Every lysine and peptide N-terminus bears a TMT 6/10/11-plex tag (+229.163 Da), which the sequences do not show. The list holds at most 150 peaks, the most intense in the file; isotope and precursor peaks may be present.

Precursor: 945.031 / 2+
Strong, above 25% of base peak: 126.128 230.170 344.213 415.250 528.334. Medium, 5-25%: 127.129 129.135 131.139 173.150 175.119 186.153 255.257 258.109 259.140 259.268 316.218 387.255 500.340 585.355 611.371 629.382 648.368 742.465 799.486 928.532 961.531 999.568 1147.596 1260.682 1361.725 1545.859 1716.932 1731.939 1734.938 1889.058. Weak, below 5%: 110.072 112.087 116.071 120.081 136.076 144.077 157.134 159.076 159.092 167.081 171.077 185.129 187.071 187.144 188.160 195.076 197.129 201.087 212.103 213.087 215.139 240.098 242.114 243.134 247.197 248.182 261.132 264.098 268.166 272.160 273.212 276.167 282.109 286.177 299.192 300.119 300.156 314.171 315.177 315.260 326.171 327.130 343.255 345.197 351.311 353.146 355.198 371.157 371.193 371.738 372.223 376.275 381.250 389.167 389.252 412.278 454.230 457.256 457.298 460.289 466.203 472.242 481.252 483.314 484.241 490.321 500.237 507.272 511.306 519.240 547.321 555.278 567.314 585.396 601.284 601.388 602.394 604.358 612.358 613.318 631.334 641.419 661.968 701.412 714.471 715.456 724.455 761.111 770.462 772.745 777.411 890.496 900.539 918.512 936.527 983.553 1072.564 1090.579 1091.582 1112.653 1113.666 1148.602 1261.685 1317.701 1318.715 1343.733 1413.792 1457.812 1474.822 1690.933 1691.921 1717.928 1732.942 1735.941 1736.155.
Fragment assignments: 175.119 (y1 +R), 276.167 (y2 +T), 389.252 (y3 +L), 460.289 (y4 +A), 547.321 (y5 +S), 648.368 (y6 +T), 777.411 (y7 +E), 890.496 (y8 +L), 961.531 (y9 +A), 1090.579 (y10 +E), 1147.596 (y11 +G), 1260.682 (y12 +I), 1361.725 (y13 +T), 1474.822 (y14 +I), 1545.859 (y15 +A), 344.213 (b1 +N), 415.250 (b2 +A), 528.334 (b3 +I), 629.382 (b4 +T), 742.465 (b5 +I), 799.486 (b6 +G), 928.532 (b7 +E), 999.568 (b8 +A), 1112.653 (b9 +L), 259.140 (y2-NH3), 372.223 (y3-NH3), 1072.564 (y10-H2O), 511.306 (b3-NH3), 611.371 (b4-H2O), 612.358 (b4-NH3), 724.455 (b5-H2O), 316.218 (a1), 387.255 (a2), 500.340 (a3), 601.388 (a4), 714.471 (a5), 900.539 (a7), 936.527 (precursor-NH3++), 1889.058 (precursor), 157.134 (int(AI-CO)), 159.076 (int(SA)), 185.129 (int(AI)), 187.071 (int(GE)), 187.144 (int(IT-CO)), 197.129 (int(IT-H2O)), 201.087 (int(EA)), 215.139 (int(IT)), 240.098 (int(GEA-H2O)), 243.134 (int(LE)), 258.109 (int(GEA)), 268.166 (int(AIT-H2O)), 272.160 (int(TIG)), 286.177 (int(AIT)), 300.156 (int(IGE)), 314.171 (int(EAL)), 371.193 (int(IGEA)), 389.167 (int(ETSA)), 112.087 (imm. R-NH3), 230.170 (tag ion), 126.128 (reporter ion), 127.129 (reporter ion), 129.135 (reporter ion), 131.139 (reporter ion), 602.394 (a4 isotope), 1091.582 (y10 isotope), 1148.602 (y11 isotope), 1261.685 (y12 isotope)
Best match: NAITIGEALETSALTR
Reliability: 99%
PTMs: only the fixed ones | Molecular formula: C78[13C]4H142N21[15N]O28 | Monoisotopic mass: 1888.0468 Da | Intensity explained: 74% | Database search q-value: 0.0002 | Source protein: SMP domain-containing protein (KIW84_061671, A0A9D4W4V1) | Position in protein: 32-47 | Observed mass: 1888.047 Da | Stretches of unproven order: none

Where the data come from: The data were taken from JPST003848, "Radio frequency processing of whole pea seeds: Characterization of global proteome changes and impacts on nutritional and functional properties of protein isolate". Sample: Lathyrus oleraceus subsp. oleraceus. Sample conditions: material: seed protein isolate. Digestion was done with trypsin. Data were collected on Q Exactive.